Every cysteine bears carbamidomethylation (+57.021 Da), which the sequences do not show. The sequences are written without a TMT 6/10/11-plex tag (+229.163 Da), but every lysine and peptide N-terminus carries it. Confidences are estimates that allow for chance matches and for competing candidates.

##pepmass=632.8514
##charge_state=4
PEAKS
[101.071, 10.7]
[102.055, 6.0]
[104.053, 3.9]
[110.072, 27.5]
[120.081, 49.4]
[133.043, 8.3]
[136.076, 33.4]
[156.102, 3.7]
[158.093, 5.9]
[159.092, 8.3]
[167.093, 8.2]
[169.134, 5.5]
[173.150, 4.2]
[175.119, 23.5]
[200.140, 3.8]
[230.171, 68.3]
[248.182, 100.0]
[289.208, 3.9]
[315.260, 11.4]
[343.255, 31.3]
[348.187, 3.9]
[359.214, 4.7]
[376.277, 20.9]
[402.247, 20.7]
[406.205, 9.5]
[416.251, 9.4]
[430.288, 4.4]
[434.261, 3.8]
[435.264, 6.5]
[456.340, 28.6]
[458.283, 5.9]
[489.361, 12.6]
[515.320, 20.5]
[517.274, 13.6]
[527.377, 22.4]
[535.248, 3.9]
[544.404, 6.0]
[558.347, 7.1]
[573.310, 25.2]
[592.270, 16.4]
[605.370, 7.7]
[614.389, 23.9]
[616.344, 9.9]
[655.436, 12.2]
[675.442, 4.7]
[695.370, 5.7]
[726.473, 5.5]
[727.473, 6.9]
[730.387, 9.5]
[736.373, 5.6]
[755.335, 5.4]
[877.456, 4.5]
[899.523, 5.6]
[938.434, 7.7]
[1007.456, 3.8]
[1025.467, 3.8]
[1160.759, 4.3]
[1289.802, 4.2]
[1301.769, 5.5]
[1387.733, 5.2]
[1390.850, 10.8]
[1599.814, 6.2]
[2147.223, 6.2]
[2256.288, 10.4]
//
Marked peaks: 376.277 [y1 +K]; 489.361 [y2 +L]; 675.442 [y3 +W]; 1160.759 [y5 +KQ]; 1289.802 [y6 +E]; 1390.850 [y7 +T]; 359.214 [b1 +E]; 458.283 [b2 +V]; 573.310 [b3 +D]; 736.373 [b4 +Y]; 938.434 [b6 +SD]; 1025.467 [b7 +S]; 1007.456 [b7-H2O]; 430.288 [a2]; 101.071 [immonium Q]; 102.055 [immonium E]; 136.076 [immonium Y]; 159.092 [immonium W]; 230.171 [cleaved tag]
Possible peptides:
1) EVDYSDSLTEKQWLK, very high, 99%
PTMs: only the fixed ones | Mass error: -0.5 ppm | Backbone bonds with an ion: 12 of 14 | Stretches of unproven order: S5-D6, K11-Q12

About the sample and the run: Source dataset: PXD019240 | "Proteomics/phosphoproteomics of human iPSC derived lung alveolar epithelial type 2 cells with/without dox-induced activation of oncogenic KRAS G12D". The sample under study is from Homo sapiens. The sample: strain: iPSC line with NKX2-1 GFP and SFTPC tdTomato reporters; material: iPSC-derived alveolar epithelial type 2 cells; genotype: doxycycline-inducible KRAS G12D in AAVS1; extract: whole proteome; tmt mix: doxycycline vs vehicle. Protease used: trypsin. Mass spectrometer used: Q Exactive HF-X. Where isotope peaks gave a fragment's charge, it was converted to its singly charged m/z.